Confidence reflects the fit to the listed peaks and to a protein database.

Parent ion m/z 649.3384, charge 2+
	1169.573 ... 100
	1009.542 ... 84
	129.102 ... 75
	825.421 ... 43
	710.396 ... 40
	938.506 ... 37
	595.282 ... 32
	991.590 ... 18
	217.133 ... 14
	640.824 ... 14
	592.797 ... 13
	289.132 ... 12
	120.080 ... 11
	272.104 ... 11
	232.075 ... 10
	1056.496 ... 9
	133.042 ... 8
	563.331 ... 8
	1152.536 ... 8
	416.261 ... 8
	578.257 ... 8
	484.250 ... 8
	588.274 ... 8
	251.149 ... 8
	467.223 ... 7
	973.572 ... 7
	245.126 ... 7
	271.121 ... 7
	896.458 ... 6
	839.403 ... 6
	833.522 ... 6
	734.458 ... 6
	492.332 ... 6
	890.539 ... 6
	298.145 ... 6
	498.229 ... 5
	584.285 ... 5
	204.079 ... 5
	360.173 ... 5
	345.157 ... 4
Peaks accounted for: 416.261 [y3 +RQI]; 563.331 [y4 +F]; 710.396 [y5 +F]; 825.421 [y6 +D]; 938.506 [y7 +L]; 1009.542 [y8 +A]; 1169.573 [y9 +C[+57.0215]]; 289.132 [b2 +KC[+57.0215]]; 360.173 [b3 +A]; 588.274 [b5 +LD]; 1152.536 [y9-NH3]; 271.121 [b2-H2O]; 272.104 [b2-NH3]; 640.824 [precursor-NH3++]; 204.079 [internal-C[+57.0215]A-CO]; 232.075 [internal-C[+57.0215]A]; 345.157 [internal-C[+57.0215]AL]; 120.080 [immonium F]; 133.042 [immonium C(cam)]
Peptide: KC[+57.0215]ALDFFRQI 99%
Mods: carbamidomethylation on C2
Calculated mass: 1296.6649 Da
Source protein: NADH dehydrogenase [ubiquinone] 1 alpha subcomplex subunit 8 (NDUFA8, P51970)
Protein positions: 65-74
Taxon: Homo sapiens
Order not fixed by the main ion series: R8-I10
Likely co-fragmented peptide: KLHIIEVGTPPTGNQPFP (3+), giving 734.458 [b6]; 833.522 [b7]; 890.539 [b8]; 991.590 [b9]

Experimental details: In terms of species, the sample is from Homo sapiens. Sample conditions: material: frontal cortex; clinical group: Alzheimer's disease. Cleaved with Lys-N. For these measurements the instrument was Orbitrap Eclipse and fragmentation was done by HCD.